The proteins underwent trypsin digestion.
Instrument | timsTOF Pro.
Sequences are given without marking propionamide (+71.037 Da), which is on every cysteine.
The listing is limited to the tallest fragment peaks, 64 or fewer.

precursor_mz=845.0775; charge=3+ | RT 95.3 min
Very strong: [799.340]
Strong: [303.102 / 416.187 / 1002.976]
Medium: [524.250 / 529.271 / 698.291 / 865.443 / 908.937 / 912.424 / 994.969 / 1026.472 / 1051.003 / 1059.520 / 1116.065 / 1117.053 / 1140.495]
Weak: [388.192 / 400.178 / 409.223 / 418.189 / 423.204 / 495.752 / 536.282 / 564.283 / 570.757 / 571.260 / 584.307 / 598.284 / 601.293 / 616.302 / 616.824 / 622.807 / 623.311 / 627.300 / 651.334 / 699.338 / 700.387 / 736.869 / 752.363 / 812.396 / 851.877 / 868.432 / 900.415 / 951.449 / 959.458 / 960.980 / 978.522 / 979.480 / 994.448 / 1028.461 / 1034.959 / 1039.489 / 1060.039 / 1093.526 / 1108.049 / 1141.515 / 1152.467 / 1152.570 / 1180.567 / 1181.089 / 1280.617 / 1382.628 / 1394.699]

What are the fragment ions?
mz,ion
409.223,y3 +SFR
524.250,y4 +D
698.291,y5 +C
799.340,y6 +T
400.178,y6^2
912.424,y7 +I
1026.472,y8 +N
1140.495,y9 +N
570.757,y9^2
627.300,y10^2 +I
1382.628,y11 +E
908.937,y15^2
959.458,y16^2 +T
1002.976,y17^2 +S
1059.520,y18^2 +L
1116.065,y19^2 +L
1180.567,y20^2 +E
303.102,b2 +[Acetyl]-ME
416.187,b3 +L
529.271,b4 +L
616.302,b5 +S
951.449,b8 +TPH
1280.617,b11 +SIE
900.415,y15-NH3^2
994.448,y17-NH3^2
1051.003,y18-NH3^2
598.284,b5-H2O
699.338,b6-H2O
388.192,a3
571.260,y9^2 M+1

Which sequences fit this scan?
1) [Acetyl]-MELLSTPHSIEINNITCDSFR, 0.99

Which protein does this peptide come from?
Phytanoyl-CoA hydroxylase-interacting protein (PHYHIP, Q92561), residues 1 to 21.

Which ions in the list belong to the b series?
b2, b3, b4, b5, b8 and b11.

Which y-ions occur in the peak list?
y3, y4, y5, y6, y7, y8, y9, y10, y11, y15, y16, y17, y18, y19 and y20.